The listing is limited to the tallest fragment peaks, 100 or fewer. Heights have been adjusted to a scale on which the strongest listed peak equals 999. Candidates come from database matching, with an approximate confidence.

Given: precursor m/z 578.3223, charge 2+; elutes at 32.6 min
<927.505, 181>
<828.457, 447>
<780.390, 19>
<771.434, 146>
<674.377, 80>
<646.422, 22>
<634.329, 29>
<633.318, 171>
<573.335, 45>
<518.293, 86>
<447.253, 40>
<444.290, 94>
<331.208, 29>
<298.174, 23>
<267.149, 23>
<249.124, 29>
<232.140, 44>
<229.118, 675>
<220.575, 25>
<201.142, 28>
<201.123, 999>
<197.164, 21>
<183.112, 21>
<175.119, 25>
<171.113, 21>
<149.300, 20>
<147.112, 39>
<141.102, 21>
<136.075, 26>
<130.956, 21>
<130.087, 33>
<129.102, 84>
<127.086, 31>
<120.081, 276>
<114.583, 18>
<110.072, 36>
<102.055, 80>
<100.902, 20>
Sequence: DIVGPTEIVGR
Probability: 0.99
Other possibilities: none
Elemental formula: C50H86N14O17 | Precursor error: +0.4 ppm | Backbone bonds with an ion: 9 of 10 | Precursor neutral mass: 1154.630 Da
Matched peaks:
201.12 a2
229.12 b2
828.46 y8
771.43 y7
444.29 y4
102.06 imm E
674.38 y6
573.34 y5
232.14 y2
331.21 y3
175.12 y1

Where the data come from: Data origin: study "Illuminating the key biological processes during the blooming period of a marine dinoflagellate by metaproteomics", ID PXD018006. The sample derives from Prorocentrum donghaiense. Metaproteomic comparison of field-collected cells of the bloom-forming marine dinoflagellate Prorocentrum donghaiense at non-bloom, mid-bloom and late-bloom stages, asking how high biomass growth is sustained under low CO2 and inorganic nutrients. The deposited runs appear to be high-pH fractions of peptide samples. Conditions of this sample: material: cells (field phytoplankton); setting: coastal sea, dinoflagellate bloom area; extract: tryptic peptides, high-pH reversed-phase fraction. For digestion, trypsin was used. Mass spectrometer Q Exactive HF, fragmentation HCD.